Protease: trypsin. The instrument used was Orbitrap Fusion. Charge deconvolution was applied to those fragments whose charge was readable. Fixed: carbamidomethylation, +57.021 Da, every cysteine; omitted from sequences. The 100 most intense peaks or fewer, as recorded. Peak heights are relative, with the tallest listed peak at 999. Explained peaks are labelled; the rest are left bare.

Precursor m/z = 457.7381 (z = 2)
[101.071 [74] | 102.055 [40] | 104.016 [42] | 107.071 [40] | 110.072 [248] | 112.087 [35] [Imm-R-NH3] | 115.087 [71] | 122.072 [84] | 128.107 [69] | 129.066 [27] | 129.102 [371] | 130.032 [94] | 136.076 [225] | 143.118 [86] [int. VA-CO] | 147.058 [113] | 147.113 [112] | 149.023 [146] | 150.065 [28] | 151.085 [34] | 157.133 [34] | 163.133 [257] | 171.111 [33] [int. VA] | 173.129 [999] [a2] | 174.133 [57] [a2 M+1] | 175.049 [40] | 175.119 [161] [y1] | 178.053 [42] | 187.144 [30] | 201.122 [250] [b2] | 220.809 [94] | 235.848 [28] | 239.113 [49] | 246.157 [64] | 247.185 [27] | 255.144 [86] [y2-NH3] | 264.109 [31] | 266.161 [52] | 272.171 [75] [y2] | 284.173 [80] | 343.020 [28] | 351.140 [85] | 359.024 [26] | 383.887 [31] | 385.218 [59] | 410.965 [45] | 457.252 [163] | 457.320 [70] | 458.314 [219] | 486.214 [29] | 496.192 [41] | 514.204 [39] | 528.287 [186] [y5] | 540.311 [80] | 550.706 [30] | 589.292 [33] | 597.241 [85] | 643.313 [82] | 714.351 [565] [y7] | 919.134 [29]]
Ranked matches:
* TVADAANPR (98%)
Chemical formula: C37H63N13O14
Monoisotopic mass: 913.4617 Da
Precursor mass error: -0.1 ppm
Explained intensity: 40%
Neutral mass: 913.462 Da